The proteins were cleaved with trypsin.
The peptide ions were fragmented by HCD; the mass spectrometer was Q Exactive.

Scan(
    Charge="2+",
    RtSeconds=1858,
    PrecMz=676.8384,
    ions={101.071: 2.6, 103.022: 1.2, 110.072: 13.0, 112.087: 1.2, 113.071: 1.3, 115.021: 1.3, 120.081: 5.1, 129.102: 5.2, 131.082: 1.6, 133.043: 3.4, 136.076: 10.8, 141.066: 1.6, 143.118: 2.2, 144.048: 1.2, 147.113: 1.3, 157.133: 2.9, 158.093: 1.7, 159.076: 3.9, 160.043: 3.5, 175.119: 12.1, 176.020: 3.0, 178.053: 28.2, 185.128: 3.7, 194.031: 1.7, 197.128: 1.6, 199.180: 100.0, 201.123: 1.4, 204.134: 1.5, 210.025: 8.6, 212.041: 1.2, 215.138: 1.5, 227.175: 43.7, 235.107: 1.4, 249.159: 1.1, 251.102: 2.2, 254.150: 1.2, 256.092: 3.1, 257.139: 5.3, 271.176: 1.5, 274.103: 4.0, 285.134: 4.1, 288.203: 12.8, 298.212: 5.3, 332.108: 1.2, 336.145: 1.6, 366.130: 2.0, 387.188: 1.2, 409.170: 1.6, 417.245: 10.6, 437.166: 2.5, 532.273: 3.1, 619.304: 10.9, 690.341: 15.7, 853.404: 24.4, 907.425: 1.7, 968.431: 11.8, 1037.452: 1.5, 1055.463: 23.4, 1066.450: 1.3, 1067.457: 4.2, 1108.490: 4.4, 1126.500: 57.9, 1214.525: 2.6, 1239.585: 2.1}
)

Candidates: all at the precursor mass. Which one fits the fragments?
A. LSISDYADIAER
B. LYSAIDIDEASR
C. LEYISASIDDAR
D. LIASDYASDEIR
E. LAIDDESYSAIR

Answer: D, LIASDYASDEIR.

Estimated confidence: 99%
Fragment assignments: 175.119 = y1 | 288.203 = y2 | 417.245 = y3 | 532.273 = y4 | 619.304 = y5 | 690.341 = y6 | 853.404 = y7 | 968.431 = y8 | 1055.463 = y9 | 1126.500 = y10 | 1239.585 = y11 | 227.175 = b2 | 298.212 = b3 | 158.093 = y1-NH3 | 271.176 = y2-NH3 | 1037.452 = y9-H2O | 1108.490 = y10-H2O | 199.180 = a2 | 131.082 = internal AS-CO | 141.066 = internal AS-H2O | 157.133 = internal IA-CO | 159.076 = internal AS | 185.128 = internal IA | 235.107 = internal YA | 256.092 = internal ASD-H2O | 274.103 = internal ASD | 332.108 = internal SDE | 366.130 = internal SDY | 387.188 = internal IASD | 437.166 = internal ASDY | 112.087 = imm R-NH3 | 136.076 = imm Y